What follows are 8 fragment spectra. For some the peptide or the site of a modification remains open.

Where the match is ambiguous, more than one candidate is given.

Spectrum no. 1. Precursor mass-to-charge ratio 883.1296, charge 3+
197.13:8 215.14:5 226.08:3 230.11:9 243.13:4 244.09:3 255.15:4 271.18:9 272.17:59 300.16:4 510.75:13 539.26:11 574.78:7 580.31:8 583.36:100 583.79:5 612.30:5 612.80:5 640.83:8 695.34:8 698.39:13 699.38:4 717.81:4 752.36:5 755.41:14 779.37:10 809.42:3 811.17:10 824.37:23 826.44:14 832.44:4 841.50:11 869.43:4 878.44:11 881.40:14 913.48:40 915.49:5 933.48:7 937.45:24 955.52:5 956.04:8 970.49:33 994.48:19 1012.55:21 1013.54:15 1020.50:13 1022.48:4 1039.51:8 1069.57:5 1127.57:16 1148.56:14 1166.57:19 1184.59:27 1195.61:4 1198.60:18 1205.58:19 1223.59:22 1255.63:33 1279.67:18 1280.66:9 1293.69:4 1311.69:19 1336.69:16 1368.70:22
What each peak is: y2 +PR 272.17 | y5 +PTL 583.36 | y6 +D 698.39 | y7 +Q 826.44 | y8 +S 913.48 | y9 +V 1012.55 | y10 +D 1127.57 | y11 +A 1198.60 | y12 +I 1311.69 | b2 +IT 215.14 | b5 +HEV 580.31 | b6 +D 695.34 | b7 +E[Carbamidomethyl] 881.40 | b8 +L 994.48 | b10 +TQ 1223.59 | b10^2+ 612.30 | b11 +I 1336.69 | y2-NH3 255.15 | y7-NH3 809.42 | y12-H2O 1293.69 | b2-H2O 197.13 | b9-H2O^2+ 539.26 | b10-H2O 1205.58 | internal TQ 230.11 | internal QD 244.09 | internal E[Carbamidomethyl]L 300.16 | b10^2+ 13C 612.80
Peptide call: ITHEVDE[Carbamidomethyl]LTQIIADVSQDPTLPR (0.35); else ITHEVD[Carbamidomethyl]ELTQIIADVSQDPTLPR (0.15); else ITHEVDELTQIIAD[Carbamidomethyl]VSQDPTLPR (0.15)

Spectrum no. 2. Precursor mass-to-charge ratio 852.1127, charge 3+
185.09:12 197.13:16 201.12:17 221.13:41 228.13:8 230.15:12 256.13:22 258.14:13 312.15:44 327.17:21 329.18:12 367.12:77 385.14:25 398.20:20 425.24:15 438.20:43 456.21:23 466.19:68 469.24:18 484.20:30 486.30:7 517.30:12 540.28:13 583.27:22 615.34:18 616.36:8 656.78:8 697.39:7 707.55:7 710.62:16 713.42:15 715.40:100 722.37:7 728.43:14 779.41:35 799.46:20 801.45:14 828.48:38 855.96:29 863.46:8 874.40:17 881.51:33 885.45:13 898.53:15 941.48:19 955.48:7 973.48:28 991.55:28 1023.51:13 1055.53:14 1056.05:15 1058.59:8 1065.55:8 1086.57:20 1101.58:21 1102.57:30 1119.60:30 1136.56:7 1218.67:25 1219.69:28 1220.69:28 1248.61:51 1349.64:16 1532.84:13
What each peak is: y5 517.30 | y6 +V 616.36 | y7 +Y 779.41 | y9 +ED 1023.51 | y11 +PQ 1248.61 | y12 +T 1349.64 | y16^2+ 941.48 | y18^2+ +DI 1055.53 | a2 221.13
Peptide call: TFPVDILFSK[Carbamidomethyl]TPQEDYVEAAVK (0.35)

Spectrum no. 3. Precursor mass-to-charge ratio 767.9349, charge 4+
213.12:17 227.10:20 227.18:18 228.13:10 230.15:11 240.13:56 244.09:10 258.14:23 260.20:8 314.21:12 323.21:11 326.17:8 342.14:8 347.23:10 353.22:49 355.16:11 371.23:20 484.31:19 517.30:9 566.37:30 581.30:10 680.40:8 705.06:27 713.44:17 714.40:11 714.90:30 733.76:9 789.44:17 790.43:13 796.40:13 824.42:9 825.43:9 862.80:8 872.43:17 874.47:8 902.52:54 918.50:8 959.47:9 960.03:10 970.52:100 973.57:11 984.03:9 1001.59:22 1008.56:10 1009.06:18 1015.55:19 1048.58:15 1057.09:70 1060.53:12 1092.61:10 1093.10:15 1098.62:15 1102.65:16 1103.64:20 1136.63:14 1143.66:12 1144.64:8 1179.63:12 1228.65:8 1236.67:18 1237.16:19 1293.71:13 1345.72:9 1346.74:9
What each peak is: y2 +LK 260.20 | y4 +EQ 517.30 | y8 970.52 | y9 +K 1098.62 | y16^2+ 960.03 | y17^2+ +P 1008.56 | y18^2+ +P 1057.09 | y18^3+ 705.06 | y19^2+ +A 1092.61 | y21^2+ +SS 1179.63 | y22^2+ +N 1236.67 | b2 +[Carbamidomethyl]-IS 258.14 | b3 +I 371.23 | b4 +I 484.31 | y18-NH3^2+ 1048.58 | b2-H2O 240.13 | b3-H2O 353.22 | a2 230.15 | internal PE 227.10 | internal II 227.18 | internal IN 228.13 | internal NE 244.09 | internal SII 314.21 | internal PEQ 355.16 | y17^2+ 13C 1009.06 | y19^2+ 13C 1093.10
Peptide call: [Carbamidomethyl]-ISIIINSSAPPHTILNELKPEQVEQLK (0.70)

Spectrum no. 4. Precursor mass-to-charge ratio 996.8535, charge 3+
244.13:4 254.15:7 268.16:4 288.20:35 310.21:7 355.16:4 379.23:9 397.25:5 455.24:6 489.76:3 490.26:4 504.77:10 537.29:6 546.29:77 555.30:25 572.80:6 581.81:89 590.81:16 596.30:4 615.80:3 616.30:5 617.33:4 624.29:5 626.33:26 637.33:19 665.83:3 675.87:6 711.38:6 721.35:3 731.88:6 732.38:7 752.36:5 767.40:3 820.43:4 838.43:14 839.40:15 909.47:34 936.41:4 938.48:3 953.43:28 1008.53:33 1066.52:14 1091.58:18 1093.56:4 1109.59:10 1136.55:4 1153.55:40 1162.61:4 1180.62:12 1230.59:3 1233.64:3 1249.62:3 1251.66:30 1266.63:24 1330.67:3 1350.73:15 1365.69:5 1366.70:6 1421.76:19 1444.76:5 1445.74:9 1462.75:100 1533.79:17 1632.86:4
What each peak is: nothing assigned
Peptide call: none found

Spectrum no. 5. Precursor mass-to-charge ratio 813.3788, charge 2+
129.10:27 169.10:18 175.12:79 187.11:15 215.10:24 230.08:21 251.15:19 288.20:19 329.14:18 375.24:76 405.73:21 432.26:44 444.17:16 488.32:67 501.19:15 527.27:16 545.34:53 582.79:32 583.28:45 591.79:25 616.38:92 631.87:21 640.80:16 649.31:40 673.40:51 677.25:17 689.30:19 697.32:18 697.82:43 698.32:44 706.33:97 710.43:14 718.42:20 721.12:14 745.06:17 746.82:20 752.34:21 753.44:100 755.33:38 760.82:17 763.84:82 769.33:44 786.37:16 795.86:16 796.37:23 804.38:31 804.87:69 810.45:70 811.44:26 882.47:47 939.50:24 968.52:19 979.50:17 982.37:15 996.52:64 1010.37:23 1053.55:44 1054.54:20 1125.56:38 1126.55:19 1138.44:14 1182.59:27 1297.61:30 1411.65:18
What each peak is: nothing assigned
Peptide call: no confident match

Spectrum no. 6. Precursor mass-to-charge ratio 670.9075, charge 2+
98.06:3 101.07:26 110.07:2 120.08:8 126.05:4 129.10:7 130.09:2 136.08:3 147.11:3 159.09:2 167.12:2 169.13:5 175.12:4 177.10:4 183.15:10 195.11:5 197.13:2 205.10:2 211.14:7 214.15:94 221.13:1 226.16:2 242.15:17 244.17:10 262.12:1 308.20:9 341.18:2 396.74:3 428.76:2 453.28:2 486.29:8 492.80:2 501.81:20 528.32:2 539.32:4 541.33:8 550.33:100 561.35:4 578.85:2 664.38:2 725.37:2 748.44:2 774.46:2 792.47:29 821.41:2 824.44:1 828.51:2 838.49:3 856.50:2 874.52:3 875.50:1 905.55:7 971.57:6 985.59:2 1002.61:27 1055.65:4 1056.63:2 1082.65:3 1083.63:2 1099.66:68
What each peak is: y1 +K 147.11 | y2 +P 244.17 | y5 +PPT 539.32 | y7 +PR 792.47 | y7^2+ 396.74 | y8 +L 905.55 | y8^2+ 453.28 | y9 +P 1002.61 | y9^2+ 501.81 | y10 +P 1099.66 | y10^2+ 550.33 | b2 +[Carbamidomethyl]-AL 242.15 | y1-H2O 129.10 | y1-NH3 130.09 | y2-H2O 226.16 | y7-H2O 774.46 | y9-NH3 985.59 | y9-H2O^2+ 492.80 | y10-H2O^2+ 541.33 | a1 101.07 | a2 214.15 | internal PP-CO 167.12 | internal LP-CO 183.15 | internal PP 195.11 | internal LP 211.14 | internal LPP 308.20 | internal PPLPR 561.35
Peptide call: [Carbamidomethyl]-ALPPLPRPPTPK (0.70)

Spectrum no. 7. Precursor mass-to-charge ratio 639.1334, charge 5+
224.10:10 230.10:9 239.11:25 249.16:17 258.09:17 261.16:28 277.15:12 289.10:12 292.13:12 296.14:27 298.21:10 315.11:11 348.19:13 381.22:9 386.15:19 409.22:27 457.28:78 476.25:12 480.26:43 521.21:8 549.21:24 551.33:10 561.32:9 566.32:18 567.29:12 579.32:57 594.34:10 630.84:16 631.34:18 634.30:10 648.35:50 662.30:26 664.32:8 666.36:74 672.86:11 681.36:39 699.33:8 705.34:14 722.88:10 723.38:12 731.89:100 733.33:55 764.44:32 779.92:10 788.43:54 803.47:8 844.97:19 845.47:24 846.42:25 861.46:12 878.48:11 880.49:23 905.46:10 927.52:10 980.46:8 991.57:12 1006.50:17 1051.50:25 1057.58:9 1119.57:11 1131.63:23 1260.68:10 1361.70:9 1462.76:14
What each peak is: nothing assigned
Peptide call: unidentified

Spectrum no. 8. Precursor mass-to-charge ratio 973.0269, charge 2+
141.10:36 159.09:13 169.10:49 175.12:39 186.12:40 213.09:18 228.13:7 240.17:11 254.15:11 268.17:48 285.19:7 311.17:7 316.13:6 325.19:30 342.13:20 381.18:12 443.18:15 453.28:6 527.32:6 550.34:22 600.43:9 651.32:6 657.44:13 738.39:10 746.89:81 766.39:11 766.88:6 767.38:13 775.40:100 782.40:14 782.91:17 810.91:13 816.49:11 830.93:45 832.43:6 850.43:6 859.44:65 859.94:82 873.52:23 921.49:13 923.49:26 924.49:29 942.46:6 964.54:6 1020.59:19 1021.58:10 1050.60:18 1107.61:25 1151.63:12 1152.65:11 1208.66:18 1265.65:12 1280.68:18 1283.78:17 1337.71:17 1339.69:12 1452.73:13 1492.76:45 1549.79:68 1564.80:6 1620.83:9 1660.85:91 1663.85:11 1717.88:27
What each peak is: y1 +R 175.12 | y5 657.44 | y7 +SE 873.52 | y8 +F 1020.59 | y9 +S 1107.61 | y10 +T 1208.66 | y11 +E 1337.71 | y12 +D 1452.73 | y13 +P 1549.79 | y13^2+ 775.40 | y14 +A 1620.83 | y14^2+ 810.91 | y15 +P 1717.88 | y15^2+ 859.44 | y16^2+ +K 923.49 | y13-H2O^2+ 766.39 | y13-NH3^2+ 766.88 | y15-H2O^2+ 850.43 | internal PDE 342.13 | internal PAPD 381.18 | internal PDET 443.18 | y15^2+ 13C 859.94
Peptide call: VKPAPDETSFSEALLK[Carbamidomethyl]R (0.60); else VKPAPDETSFSE[Carbamidomethyl]ALLKR (0.05)

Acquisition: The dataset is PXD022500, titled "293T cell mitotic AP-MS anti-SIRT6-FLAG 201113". Sample origin: Homo sapiens. Recorded for this sample: strain: HEK293T; material: cells; treatment: paclitaxel (mitotic arrest); time: mitosis; medium: DMEM with 10% fetal bovine serum; extract: anti-FLAG immunoprecipitation, in-gel digest. Cleaved with trypsin. Setup: Q Exactive HF, HCD.